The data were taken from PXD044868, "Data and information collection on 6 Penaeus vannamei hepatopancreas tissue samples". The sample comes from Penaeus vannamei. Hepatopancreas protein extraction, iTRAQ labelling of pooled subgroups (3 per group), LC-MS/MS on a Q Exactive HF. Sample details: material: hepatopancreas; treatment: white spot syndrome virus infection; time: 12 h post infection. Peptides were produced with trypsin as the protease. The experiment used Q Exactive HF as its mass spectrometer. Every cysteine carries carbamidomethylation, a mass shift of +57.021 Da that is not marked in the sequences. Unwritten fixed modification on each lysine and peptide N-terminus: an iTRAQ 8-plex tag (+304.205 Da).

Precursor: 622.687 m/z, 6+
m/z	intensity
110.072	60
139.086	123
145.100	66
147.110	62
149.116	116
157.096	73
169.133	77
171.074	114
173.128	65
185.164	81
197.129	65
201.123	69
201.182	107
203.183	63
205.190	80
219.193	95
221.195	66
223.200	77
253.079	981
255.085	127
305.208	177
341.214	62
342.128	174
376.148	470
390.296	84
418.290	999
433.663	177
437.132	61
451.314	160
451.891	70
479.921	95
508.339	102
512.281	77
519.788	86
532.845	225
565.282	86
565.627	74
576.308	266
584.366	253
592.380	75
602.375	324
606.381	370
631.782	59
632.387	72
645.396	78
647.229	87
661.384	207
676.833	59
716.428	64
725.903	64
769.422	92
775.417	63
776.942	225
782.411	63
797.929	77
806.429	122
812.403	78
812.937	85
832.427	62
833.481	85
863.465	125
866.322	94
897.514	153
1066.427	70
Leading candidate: LVDKFPEDLQLVTSSEGILNAHAHGK
P(correct): 0.99
Mods: only the fixed ones
Elemental formula: C146[13C]21H272N43[15N]3O49
Share of listed intensity explained: 39%
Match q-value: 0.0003
Protein match: Dipeptidase (C7M84_020850, A0A3R7P503)
Location: 153-178
Protein's organism: Penaeus vannamei
Stretches of unproven order: V2-D3, P6-D8, L11-V12, G17-L19, N20-H22
Peak labels:
110.072 → imm. H
341.214 → internal-QLV
342.128 → internal-PED
390.296 → a1+
418.290 → b1+
451.314 → y1+
508.339 → y2+
519.788 → y7++
532.845 → b4++
606.381 → b5++
632.387 → b3+
645.396 → y3+
661.384 → y10++
716.428 → y4+
725.903 → y11++
769.422 → y12++
776.942 → b8++
812.937 → y13++
833.481 → b9++
863.465 → y14++
897.514 → b10++